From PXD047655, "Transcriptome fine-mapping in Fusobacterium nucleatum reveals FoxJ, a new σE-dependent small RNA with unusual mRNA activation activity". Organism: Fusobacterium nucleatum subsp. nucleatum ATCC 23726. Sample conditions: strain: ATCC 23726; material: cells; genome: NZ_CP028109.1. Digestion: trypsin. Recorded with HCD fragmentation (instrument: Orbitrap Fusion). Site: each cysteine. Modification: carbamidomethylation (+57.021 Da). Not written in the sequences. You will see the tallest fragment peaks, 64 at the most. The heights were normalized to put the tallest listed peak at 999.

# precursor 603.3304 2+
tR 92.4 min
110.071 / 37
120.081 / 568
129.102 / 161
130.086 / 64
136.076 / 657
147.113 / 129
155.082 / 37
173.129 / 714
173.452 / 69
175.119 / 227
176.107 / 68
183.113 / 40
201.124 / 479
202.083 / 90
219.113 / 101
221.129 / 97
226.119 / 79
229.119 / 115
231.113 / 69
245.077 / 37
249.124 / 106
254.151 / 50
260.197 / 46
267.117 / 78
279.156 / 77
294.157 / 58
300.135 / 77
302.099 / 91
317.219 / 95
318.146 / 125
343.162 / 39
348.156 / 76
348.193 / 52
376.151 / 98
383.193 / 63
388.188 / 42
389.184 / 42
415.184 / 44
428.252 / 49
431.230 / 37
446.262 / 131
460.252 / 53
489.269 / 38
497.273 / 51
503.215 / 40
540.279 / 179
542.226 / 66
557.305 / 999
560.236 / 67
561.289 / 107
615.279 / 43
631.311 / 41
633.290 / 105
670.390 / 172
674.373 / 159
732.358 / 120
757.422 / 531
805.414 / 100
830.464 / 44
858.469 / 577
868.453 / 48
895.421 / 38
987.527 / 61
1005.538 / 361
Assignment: SLFTSLPGVER
Match confidence: 0.99
Modified residues: none
Calculated mass: 1204.6452 Da
Bonds covered: 7 of 10
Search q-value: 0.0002
Protein match: HutD-family protein (HMPREF0397_2037, D5RFQ2)
Protein positions: 52-62
Taxon: Fusobacterium nucleatum
Precursor neutral mass: 1204.646 Da
Ions assigned:
120.081  immonium F
155.082  int(PG)
173.129  a2
175.119  y1
183.113  b2-H2O
201.124  b2
221.129  int(FT-CO)
229.119  int(VE)
231.113  int(FT-H2O)
249.124  int(FT)
254.151  int(PGV)
279.156  y5(2+)
348.193  b3
383.193  int(PGVE)
431.230  b4-H2O
460.252  y4
540.279  y5-NH3
557.305  y5
670.390  y6
757.422  y7
858.469  y8
987.527  y9-H2O
1005.538  y9